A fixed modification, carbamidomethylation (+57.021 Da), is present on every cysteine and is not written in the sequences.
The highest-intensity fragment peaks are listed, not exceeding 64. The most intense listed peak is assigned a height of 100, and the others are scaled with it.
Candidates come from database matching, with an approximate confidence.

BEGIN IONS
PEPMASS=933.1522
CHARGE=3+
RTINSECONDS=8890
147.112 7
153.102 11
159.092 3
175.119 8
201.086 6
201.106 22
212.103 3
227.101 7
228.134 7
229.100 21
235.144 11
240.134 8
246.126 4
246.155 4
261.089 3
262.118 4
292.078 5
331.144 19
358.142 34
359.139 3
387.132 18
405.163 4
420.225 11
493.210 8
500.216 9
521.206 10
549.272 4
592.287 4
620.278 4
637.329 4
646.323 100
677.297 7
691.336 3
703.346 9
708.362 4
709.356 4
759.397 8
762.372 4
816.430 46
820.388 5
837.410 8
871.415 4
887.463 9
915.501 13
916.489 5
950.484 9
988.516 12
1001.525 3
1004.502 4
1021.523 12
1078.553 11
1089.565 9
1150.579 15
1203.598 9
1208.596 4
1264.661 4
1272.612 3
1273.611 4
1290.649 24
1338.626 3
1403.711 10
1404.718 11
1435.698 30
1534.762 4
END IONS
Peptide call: YVFNLAELAELVPMEYVGIPECIK - good, 90%
PTMs: only the fixed ones
Precursor mass error: +8.2 ppm
Matched intensity: 69%
Bond coverage: 17 of 23
From protein: BCL2/adenovirus E1B 19 kDa protein-interacting protein 2 (BNIP2, Q12982)
Organism: Homo sapiens
Neutral mass: 2796.435 Da
Stretches of unproven order: Y1-L5, M14-E15, C22-I23
Explained peaks:
  147.112 y(1)
  420.225 y(3)
  549.272 y(4)
  646.323 y(5)
  759.397 y(6)
  816.430 y(7)
  915.501 y(8)
  1078.553 y(9)
  1338.626 y(11)
  1435.698 y(12)
  1534.762 y(13)
  637.329 b(5)
  708.362 b(6)
  837.410 b(7)
  950.484 b(8)
  1021.523 b(9)
  1150.579 b(10)
  709.356 y(12)-18(2+)
  691.336 b(6)-17
  820.388 b(7)-17
  1004.502 b(9)-17
  235.144 a(2)
  201.086 int AE
  201.106 int PM-28
  227.101 int PE
  228.134 int NL
  229.100 int PM
  261.089 int ME
  262.118 int FN
  358.142 int PME
  387.132 int PEC
  500.216 int IPEC
  521.206 int PMEY
  677.297 int PMEYVG

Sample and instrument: organism=Homo sapiens. Proteins were proteolysed with trypsin. The peptides were measured on Q Exactive HF.